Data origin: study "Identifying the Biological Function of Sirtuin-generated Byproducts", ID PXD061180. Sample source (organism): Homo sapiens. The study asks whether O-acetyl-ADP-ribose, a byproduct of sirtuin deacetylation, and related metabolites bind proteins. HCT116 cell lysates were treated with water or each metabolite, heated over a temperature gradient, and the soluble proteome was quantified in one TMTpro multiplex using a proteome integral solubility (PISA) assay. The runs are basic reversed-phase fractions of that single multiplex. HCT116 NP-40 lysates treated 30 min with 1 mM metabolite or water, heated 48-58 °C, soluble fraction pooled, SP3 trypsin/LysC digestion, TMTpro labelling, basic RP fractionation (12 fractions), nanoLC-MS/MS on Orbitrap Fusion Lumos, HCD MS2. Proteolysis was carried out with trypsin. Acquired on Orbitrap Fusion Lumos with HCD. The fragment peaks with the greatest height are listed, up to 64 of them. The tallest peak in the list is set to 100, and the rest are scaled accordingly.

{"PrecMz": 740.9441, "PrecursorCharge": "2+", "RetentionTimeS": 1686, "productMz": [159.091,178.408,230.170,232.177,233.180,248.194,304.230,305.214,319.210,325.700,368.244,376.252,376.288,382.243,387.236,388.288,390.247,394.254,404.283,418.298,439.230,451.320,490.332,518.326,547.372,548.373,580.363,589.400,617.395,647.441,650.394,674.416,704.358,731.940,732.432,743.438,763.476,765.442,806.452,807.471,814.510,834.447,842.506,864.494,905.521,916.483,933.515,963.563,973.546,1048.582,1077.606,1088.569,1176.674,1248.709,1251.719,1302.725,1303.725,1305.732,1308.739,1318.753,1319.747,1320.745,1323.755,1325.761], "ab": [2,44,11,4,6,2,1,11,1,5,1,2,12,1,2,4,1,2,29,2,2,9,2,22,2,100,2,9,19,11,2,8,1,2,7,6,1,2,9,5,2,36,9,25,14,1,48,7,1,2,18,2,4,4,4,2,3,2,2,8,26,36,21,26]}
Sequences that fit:
  [TMTpro]-VNVGC[Carbamidomethyl]VPK[TMTpro] (confidence 0.99)
Chemical formula: C53[13C]14H115N13[15N]4O17S; Explained intensity: 61%; Cleavages seen: 7 of 7; Measured neutral mass: 1479.874 Da
Fragment assignments:
mz,ion
451.32,y1
548.37,y2
647.44,y3
807.47,y4
864.49,y5
963.56,y6
1077.61,y7
404.28,b1
518.33,b2
617.40,b3
674.42,b4
834.45,b5
933.52,b6
916.48,b6-17
376.29,a1
490.33,a2
589.40,a3
806.45,a5
905.52,a6
731.94,prec-18^2
732.43,prec-17^2
305.21,whole tag